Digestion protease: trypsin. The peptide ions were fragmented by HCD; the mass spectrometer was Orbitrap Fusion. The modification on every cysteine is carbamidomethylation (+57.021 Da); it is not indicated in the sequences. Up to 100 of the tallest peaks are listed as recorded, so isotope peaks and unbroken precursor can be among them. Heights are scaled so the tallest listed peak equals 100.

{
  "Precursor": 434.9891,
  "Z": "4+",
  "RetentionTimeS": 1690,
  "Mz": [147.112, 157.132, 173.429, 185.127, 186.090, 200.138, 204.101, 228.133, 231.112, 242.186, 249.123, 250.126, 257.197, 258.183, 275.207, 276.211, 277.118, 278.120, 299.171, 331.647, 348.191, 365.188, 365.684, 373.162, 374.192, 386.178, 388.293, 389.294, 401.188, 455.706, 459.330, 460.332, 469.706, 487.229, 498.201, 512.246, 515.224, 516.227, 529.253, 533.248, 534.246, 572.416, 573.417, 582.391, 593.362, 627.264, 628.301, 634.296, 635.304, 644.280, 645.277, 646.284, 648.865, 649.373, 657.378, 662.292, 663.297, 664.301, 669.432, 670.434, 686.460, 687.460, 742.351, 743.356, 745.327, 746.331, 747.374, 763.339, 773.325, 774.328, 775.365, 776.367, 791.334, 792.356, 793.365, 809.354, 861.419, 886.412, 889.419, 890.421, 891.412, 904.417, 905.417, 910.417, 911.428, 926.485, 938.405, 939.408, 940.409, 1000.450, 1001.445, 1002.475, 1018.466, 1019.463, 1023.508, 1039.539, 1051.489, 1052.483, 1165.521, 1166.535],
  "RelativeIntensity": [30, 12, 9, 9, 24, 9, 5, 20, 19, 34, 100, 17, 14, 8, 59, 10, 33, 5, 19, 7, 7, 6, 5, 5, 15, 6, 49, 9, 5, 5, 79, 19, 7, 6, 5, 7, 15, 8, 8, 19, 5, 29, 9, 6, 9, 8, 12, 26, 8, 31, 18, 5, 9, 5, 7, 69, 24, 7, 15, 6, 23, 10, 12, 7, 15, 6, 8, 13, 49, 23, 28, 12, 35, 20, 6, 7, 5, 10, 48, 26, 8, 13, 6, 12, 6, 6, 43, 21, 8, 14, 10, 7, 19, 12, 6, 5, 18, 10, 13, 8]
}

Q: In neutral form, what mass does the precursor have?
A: With 1.00728 as the proton mass, (m/z − 1.00728) × 4 = 1735.927 Da.

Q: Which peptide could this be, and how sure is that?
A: FEFNRDELNLALKK (99%)

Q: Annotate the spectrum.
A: 147.112 = y_1; 157.132 = int LA-CO; 185.127 = int LA; 200.138 = int LN-CO; 228.133 = int LN; 242.186 = int LK; 249.123 = a_2; 250.126 = a_2 M+1; 257.197 = y_2-H2O; 258.183 = y_2-NH3; 275.207 = y_2; 276.211 = y_2 M+1; 277.118 = b_2; 278.120 = b_2 M+1; 299.171 = int NLA; 386.178 = int NRD; 388.293 = y_3; 389.294 = y_3 M+1; 459.330 = y_4; 460.332 = y_4 M+1; 469.706 = b_7++; 515.224 = int NRDE; 516.227 = int NRDE M+1; 533.248 = int FNRD; 534.246 = int FNRD M+1; 572.416 = y_5; 573.417 = y_5 M+1; 648.865 = y_11-NH3++; 649.373 = y_11-NH3++ M+1; 657.378 = y_11++; 669.432 = y_6-NH3; 670.434 = y_6-NH3 M+1; 686.460 = y_6; 687.460 = y_6 M+1; 791.334 = b_6-H2O; 809.354 = b_6; 938.405 = b_7; 939.408 = b_7 M+1; 940.409 = b_7 M+2; 1051.489 = b_8; 1052.483 = b_8 M+1; 1165.521 = b_9

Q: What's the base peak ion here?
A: The signal at m/z 249.123 corresponds to a_2, namely the first 2 residues (FE), charge 1+, minus CO.

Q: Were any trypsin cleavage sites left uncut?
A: Missed sites: 2, after R5 and K13.

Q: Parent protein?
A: DNA polymerase III, beta subunit (dnaN, D5RAM5), residues 251 to 264.

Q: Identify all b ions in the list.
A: b2, b6, b7, b8 and b9.